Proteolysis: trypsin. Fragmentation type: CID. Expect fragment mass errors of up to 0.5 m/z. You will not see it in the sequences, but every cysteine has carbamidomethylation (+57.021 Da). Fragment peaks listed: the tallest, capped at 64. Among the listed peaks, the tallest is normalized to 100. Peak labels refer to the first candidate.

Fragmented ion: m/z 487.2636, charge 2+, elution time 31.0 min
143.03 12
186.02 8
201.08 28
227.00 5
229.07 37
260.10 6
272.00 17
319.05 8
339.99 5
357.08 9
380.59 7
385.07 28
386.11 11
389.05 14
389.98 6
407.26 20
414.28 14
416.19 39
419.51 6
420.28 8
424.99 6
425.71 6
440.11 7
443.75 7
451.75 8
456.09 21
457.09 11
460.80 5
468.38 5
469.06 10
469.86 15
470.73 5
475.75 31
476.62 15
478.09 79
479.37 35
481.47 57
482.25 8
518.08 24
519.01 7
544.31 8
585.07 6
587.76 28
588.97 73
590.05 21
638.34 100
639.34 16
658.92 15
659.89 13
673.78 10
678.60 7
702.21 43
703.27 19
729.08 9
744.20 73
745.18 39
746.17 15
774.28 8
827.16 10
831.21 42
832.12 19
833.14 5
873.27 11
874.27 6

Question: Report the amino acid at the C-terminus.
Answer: Lysine, written K.

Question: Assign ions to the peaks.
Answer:
y3+ 389.05
y4+ 518.08
y5+ 588.97
y6+ 702.21
y7+ 831.21
y7++ 416.19
y8++ 451.75
b2+ 143.03
b3+ 272.00
b4+ 385.07
b5+ 456.09
b6+ 585.07
b8+ 827.16
a4+ 357.08
p-H2O++ 478.09
y4+ 13C 519.01
y5+ 13C 590.05
y6+ 13C 703.27
y7+ 13C 832.12

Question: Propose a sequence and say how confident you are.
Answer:
  AAELAEIEK (0.99)

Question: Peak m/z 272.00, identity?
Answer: The peak at m/z 272.00 is the ion b3+, which here means the first 3 residues (AAE), charge 1+.

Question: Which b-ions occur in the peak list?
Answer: b2, b3, b4, b5, b6 and b8.

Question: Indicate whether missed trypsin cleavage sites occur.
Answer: None present.